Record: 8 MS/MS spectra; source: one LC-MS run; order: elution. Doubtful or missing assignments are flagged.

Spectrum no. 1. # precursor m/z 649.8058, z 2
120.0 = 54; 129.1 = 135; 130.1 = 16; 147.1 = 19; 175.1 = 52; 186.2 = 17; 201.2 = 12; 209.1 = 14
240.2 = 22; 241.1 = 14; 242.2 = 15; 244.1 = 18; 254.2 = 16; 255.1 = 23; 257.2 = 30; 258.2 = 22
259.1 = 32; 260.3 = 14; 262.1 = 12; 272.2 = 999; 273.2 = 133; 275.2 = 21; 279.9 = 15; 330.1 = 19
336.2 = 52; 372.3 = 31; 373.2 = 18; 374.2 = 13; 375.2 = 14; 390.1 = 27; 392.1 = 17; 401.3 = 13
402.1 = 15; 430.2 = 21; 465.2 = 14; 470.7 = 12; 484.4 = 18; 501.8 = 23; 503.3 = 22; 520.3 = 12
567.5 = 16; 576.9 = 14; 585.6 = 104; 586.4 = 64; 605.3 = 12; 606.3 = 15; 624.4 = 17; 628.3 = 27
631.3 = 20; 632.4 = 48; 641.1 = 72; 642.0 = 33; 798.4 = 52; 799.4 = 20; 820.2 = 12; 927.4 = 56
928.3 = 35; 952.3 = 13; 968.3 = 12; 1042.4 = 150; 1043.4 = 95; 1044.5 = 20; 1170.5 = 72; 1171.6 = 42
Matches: no reliable match

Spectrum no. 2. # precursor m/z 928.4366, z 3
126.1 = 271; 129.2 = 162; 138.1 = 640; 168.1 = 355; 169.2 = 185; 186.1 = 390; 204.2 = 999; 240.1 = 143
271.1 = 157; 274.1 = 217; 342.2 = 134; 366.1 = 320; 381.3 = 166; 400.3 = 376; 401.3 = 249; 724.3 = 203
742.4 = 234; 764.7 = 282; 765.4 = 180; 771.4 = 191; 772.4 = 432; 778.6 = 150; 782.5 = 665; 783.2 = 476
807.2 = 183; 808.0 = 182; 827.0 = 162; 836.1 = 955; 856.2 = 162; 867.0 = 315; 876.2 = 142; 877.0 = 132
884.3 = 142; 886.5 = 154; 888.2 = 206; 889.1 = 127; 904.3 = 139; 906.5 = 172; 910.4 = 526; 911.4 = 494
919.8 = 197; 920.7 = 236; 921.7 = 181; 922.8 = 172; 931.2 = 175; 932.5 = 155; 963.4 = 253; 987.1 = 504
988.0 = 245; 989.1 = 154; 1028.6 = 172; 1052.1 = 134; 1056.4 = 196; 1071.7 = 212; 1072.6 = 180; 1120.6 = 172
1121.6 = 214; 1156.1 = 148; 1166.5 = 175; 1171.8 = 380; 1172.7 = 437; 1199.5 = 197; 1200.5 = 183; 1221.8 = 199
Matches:
1. GNVAVTVSGHTC[+57.0215]QHWSAQTPHTHNR as its M+1 isotope, probability 20%
2. GNVAVTVSGHTC[+57.0215]QHWSAQ[+0.9840]TPHTHNR, probability 10%
3. GNVAVTVSGHTC[+57.0215]Q[+0.9840]HWSAQTPHTHNR, probability 10%
Peaks accounted for for the first candidate:
271.1  b3
342.2  b4
381.3  y6 2+
931.2  y15 2+
1071.7  y18 2+
1171.8  y20 2+

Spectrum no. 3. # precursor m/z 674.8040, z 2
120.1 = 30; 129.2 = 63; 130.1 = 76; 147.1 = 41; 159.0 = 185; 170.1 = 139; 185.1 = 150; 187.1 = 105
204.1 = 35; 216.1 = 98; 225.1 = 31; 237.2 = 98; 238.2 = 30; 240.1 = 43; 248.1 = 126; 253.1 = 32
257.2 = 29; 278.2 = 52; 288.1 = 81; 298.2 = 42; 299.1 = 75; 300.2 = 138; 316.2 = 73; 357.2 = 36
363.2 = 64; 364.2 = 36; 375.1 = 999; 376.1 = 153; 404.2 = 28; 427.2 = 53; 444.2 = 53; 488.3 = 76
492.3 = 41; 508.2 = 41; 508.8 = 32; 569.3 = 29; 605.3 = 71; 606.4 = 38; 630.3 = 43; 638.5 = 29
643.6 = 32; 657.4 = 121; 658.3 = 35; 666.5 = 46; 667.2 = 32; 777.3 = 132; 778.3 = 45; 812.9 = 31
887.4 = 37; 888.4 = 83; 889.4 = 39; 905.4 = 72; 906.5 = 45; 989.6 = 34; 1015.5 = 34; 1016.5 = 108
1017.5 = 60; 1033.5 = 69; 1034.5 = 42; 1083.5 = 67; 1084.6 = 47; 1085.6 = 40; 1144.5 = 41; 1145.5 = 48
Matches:
1. WQ[+0.9840]QQGDLQ[+0.9840]DTK, probability 98%
Modified residues: deamidation on Q2 and deamidation on Q8
Elemental formula: C57H85N15O23
Intensity explained: 35%
Order not fixed by the main ion series: W1-Q2, G5-D6
Peaks accounted for:
129.2  y1-H2O
130.1  y1-NH3
147.1  y1
248.1  y2
288.1  a2
298.2  b2-H2O
299.1  b2-NH3
316.2  b2
363.2  y3
427.2  b3-NH3
444.2  b3
492.3  y4
605.3  y5
777.3  y7
778.3  y7 isotope
887.4  y8-H2O
888.4  y8-NH3
889.4  y8-NH3 isotope
905.4  y8
906.5  y8 isotope
1015.5  y9-H2O
1016.5  y9-NH3
1017.5  y9-NH3 isotope
1033.5  y9
1034.5  y9 isotope
1144.5  y10-H2O
1145.5  y10-NH3

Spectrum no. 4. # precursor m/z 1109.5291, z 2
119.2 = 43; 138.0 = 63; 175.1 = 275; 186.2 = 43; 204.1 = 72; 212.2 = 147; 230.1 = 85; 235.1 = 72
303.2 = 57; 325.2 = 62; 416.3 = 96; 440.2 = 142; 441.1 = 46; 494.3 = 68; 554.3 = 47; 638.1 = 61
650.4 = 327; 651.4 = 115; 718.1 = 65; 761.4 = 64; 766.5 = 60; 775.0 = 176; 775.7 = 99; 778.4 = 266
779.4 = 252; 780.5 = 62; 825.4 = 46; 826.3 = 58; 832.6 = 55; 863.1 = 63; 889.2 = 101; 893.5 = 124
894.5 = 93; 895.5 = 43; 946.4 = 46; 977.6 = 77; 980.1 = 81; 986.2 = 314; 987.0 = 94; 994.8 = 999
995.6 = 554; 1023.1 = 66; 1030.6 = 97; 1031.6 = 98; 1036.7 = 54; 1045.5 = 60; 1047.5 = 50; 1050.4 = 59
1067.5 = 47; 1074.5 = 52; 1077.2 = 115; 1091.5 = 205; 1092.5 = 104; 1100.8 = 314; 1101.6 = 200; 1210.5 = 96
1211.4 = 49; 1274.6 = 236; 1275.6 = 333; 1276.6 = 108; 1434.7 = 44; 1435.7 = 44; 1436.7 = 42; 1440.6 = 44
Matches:
1. TQPNLDN[+0.9840]C[+57.0215]PFHDQPHLKR, probability 70%
2. TQPNLDNC[+57.0215]PFHDQ[+0.9840]PHLKR, probability 10%
3. TQPNLDNC[+57.0215]PFHDQPHLKR as its M+1 isotope, probability 10%
Peaks accounted for for the first candidate:
175.1  y1
212.2  b2-H2O
230.1  b2
303.2  y2
416.3  y3
554.3  b5
650.4  y5
718.1  y11 2+
761.4  y6-NH3
778.4  y6
893.5  y7
946.4  y15 2+
986.2  y16-H2O 2+
994.8  y16 2+
1030.6  y8
1100.8  prec-H2O 2+
1274.6  y10
1434.7  y11
1435.7  y11 isotope
1440.6  b12

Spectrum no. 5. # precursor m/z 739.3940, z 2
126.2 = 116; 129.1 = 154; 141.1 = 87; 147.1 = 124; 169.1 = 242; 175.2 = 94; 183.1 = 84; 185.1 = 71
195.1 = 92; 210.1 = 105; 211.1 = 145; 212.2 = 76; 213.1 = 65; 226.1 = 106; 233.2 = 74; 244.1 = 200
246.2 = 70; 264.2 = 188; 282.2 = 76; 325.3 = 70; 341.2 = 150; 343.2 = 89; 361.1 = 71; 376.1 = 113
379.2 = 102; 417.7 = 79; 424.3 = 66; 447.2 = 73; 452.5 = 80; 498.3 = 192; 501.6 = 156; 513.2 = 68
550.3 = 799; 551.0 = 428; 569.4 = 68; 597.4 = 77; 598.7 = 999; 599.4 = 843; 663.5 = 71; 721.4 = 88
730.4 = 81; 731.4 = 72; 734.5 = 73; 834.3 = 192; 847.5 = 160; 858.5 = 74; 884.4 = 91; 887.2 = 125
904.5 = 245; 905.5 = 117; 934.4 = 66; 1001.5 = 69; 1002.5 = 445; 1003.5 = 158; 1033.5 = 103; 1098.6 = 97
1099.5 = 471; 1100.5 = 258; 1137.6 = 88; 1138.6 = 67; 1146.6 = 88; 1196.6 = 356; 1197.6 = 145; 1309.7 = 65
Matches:
1. APLPPPAPSQFQ[+0.9840]AR, probability 55%
2. APLPPPAPSQ[+0.9840]FQAR, probability 40%
The peaks do not settle the modification site.
Peaks accounted for for the first candidate:
141.1  a2
169.1  b2
175.2  y1
246.2  y2
264.2  b3-H2O
282.2  b3
361.1  b4-H2O
379.2  b4
417.7  y7 2+
550.3  y10 2+
598.7  y11 2+
730.4  prec-H2O 2+
834.3  y7
905.5  y8
1002.5  y9
1003.5  y9 isotope
1099.5  y10
1100.5  y10 isotope
1196.6  y11
1197.6  y11 isotope
1309.7  y12

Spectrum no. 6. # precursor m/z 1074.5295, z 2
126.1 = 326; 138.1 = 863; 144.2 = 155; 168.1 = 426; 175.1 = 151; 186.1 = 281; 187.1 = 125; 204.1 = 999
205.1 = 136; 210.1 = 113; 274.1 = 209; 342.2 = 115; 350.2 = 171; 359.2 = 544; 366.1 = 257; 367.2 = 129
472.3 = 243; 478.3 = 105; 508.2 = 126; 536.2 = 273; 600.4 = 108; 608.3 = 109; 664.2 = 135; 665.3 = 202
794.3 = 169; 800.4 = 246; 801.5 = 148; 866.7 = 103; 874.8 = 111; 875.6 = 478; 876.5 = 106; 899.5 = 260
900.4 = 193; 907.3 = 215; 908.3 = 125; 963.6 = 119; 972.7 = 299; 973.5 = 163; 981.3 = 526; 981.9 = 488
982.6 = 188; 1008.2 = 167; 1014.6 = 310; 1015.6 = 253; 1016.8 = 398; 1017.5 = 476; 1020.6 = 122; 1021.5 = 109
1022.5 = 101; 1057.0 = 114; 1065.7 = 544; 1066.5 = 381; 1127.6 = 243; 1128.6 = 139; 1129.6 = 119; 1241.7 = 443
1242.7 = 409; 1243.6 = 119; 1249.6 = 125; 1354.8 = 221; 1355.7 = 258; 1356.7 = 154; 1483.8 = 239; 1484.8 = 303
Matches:
1. DAPDHQ[+0.9840]ELNLDVSLQLPSR, probability 95%
Modified residues: deamidation on Q6
Elemental formula: C91H146N26O34
Intensity explained: 49%
Order not fixed by the main ion series: P3-D4, S13-L14, P17-S18
Peaks accounted for:
175.1  y1
187.1  b2
342.2  y3-NH3
359.2  y3
472.3  y4
508.2  a5
536.2  b5
600.4  y5
665.3  b6
794.3  b7
800.4  y7
801.5  y7 isotope
875.6  y15 2+
899.5  y8
900.4  y8 isotope
907.3  b8
908.3  b8 isotope
972.7  y17-H2O 2+
981.3  y17 2+
1014.6  y9
1015.6  y9 isotope
1016.8  y18 2+
1065.7  prec-H2O 2+
1127.6  y10
1128.6  y10 isotope
1241.7  y11
1242.7  y11 isotope
1249.6  b11
1354.8  y12
1483.8  y13

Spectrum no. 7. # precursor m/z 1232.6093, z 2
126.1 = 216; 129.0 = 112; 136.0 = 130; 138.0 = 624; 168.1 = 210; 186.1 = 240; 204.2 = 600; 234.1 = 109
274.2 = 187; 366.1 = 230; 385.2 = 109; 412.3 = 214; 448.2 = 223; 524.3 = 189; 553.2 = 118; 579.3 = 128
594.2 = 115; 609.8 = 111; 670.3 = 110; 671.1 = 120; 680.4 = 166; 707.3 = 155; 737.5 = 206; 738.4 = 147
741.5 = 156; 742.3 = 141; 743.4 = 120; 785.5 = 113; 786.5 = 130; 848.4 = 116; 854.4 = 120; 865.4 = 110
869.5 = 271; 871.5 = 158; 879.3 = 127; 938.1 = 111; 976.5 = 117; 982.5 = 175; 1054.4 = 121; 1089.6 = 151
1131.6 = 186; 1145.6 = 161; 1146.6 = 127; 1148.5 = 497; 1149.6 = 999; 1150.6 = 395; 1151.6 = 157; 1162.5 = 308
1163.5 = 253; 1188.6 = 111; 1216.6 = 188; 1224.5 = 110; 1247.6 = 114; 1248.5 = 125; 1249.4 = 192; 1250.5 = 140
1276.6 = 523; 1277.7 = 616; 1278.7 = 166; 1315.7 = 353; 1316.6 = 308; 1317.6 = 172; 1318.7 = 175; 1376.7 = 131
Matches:
1. KAFC[+57.0215]SFQIYAVPWQGTMTLSK as its M+1 isotope, probability 90%
Modified residues: carbamidomethylation on C4
Elemental formula: C114H171N27O30S2
Intensity explained: 31%
Order not fixed by the main ion series: K1-S5, F6-Q7, P12-W13, T18-L19, S20-K21
Peaks accounted for:
129.0  y1-H2O
136.0  imm(Y)
234.1  y2
448.2  y4
579.3  y5
594.2  b5
680.4  y6
737.5  y7
741.5  b6 or y13 2+
848.4  y8-NH3
865.4  y8
869.5  b7
982.5  b8
1131.6  y10-NH3
1145.6  b9
1146.6  b9 isotope
1148.5  y10
1188.6  a10
1216.6  b10
1247.6  y11
1315.7  b11
1316.6  b11 isotope
1318.7  y12

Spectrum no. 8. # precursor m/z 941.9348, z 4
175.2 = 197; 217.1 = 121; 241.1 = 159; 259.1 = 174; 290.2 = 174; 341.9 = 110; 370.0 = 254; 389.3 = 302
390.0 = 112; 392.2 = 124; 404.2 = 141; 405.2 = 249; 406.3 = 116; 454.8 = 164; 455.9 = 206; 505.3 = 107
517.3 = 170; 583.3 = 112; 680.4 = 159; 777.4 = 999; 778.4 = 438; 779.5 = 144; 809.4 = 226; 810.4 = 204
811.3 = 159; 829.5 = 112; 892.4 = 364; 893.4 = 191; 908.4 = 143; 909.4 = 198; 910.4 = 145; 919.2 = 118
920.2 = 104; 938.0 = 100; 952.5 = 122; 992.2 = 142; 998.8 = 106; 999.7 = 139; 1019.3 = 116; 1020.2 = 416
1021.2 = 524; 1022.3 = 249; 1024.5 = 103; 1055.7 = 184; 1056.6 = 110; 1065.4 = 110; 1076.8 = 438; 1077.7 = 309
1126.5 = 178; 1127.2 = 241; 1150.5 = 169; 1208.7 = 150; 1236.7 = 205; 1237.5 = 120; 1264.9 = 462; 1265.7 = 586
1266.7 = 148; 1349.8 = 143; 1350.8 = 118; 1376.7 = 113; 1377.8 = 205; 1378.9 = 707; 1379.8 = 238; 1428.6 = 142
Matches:
1. SQ[+0.9840]ETGDLDVGGLQETDKIIEVEEEQEDPYLNDR, probability 80%
2. SQETGDLDVGGLQETDKIIEVEEEQ[+0.9840]EDPYLNDR, probability 5%
The peaks do not settle the modification site.
Peaks accounted for for the first candidate:
175.2  y1
217.1  b2
290.2  y2
389.3  y6 2+
404.2  y3
517.3  y4
680.4  y5
777.4  y6
778.4  y6 isotope
892.4  y7
893.4  y7 isotope
992.2  b19-H2O 2+
1021.2  y8
1022.3  y8 isotope
1065.4  b20 2+

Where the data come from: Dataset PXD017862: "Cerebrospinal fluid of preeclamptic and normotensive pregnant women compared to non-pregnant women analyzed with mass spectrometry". Species of origin: Homo sapiens. Recorded for this sample: material: cerebrospinal fluid; clinical group: non-pregnant. Enzyme used for proteolysis: trypsin. MS instrument: Orbitrap Fusion Lumos | fragmentation: HCD. Fragment tolerance: 0.5 m/z.